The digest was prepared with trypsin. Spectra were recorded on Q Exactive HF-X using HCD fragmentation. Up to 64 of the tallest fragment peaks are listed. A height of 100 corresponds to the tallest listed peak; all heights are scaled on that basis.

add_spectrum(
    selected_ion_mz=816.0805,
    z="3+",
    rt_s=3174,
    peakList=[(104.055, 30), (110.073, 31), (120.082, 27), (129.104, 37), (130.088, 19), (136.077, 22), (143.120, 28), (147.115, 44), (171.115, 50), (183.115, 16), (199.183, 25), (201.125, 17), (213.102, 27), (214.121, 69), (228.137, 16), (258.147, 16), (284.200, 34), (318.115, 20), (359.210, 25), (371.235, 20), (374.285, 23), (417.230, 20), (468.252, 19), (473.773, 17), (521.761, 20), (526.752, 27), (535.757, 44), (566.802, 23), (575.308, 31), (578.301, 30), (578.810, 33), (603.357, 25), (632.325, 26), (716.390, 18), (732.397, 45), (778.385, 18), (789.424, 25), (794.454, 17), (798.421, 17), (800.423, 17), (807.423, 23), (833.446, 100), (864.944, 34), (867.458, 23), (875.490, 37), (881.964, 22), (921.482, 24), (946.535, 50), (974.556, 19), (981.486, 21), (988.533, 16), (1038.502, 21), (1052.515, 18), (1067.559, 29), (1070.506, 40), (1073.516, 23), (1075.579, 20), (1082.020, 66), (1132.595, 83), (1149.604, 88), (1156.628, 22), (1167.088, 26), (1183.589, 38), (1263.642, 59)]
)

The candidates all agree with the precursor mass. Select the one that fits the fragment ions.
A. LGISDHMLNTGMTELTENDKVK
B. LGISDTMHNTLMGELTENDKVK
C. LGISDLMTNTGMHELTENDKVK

LGISDTMHNTLMGELTENDKVK, option B. Matching the b and y ions to the spectrum gives 14 for A, 21 for B and 13 for C.

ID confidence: high
Peak annotations:
| m/z | ion |
|---|---|
| 104.055 | M immonium |
| 110.073 | H immonium |
| 129.104 | y1-H2O |
| 130.088 | y1-NH3 |
| 143.120 | a2 |
| 147.115 | y1 |
| 171.115 | b2 |
| 183.115 | int IS-H2O |
| 201.125 | int IS |
| 258.147 | int GIS |
| 284.200 | b3 |
| 318.115 | int MGE |
| 371.235 | b4 |
| 374.285 | y3 |
| 417.230 | y7^2+ |
| 468.252 | b5-H2O |
| 473.773 | y8^2+ |
| 526.752 | b10-H2O^2+ |
| 535.757 | b10^2+ |
| 566.802 | y10^2+ |
| 603.357 | y5 |
| 632.325 | y11^2+ |
| 732.397 | y6 |
| 778.385 | y21^3+ |
| 833.446 | y7 |
| 864.944 | y15^2+ |
| 946.535 | y8 |
| 1038.502 | y18^2+ |
| 1070.506 | b10 |
| 1073.516 | y19-NH3^2+ |
| 1075.579 | y9 |
| 1082.020 | y19^2+ |
| 1132.595 | y10 |
| 1183.589 | b11 |
| 1263.642 | y11 |